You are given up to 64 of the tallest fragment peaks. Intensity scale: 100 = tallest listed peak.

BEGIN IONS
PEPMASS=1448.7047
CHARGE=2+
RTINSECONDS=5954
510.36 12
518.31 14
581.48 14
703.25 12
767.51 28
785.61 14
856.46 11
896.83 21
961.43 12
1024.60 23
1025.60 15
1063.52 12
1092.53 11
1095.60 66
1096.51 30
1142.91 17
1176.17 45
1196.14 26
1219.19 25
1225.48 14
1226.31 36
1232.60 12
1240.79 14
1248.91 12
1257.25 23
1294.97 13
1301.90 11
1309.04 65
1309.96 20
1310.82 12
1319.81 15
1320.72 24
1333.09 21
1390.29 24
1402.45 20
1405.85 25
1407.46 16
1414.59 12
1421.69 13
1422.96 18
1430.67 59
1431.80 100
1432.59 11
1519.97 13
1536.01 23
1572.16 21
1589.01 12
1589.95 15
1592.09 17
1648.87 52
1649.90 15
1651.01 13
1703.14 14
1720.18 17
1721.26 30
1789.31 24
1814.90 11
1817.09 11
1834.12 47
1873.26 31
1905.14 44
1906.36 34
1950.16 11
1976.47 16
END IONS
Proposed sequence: GILYVPDYAANAGGLINVAQEWAGYDR (good)
Modified residues: none
Molecular formula: C132H194N34O40
Theoretical neutral mass: 2895.4192 Da
Precursor error: -8.4 ppm
Share of listed intensity explained: 43%
Bond coverage: 14 of 26
Protein match: Glu/Leu/Phe/Val dehydrogenase family protein (MXAN_1074, Q1DDD9)
Position in protein: 275-301
Stretches of unproven order: G1-V5, P6-A9, G14-L15, Q20-E21, G24-R27
Fragment matches:
510.36  y(4)
581.48  y(5)
767.51  y(6)
1024.60  y(8)
1025.60  y(8) M+1
1063.52  b(10)
1095.60  y(9)
1096.51  y(9) M+1
1176.17  y(22)++
1248.91  b(12)
1309.04  y(11)
1309.96  y(11) M+1
1421.69  y(12)
1589.01  b(16)
1589.95  b(16) M+1
1592.09  y(14)
1648.87  y(15)
1649.90  y(15) M+1
1703.14  b(17)
1720.18  y(16)
1817.09  y(17)-NH3
1834.12  y(17)
1873.26  b(19)
1905.14  y(18)

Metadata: Derived from Myxococcus xanthus DK 1622. Recorded for this sample: strain: DK1622; material: colony cells from interaction zone; medium: CTT agar (1.5%); pairing: wild type with wild type (non-boundary); genotype: wild type. The proteins were cleaved with trypsin. Instrument used: LTQ Orbitrap Velos. Fragmentation used: CID. Expect fragment mass errors of up to 0.5 m/z.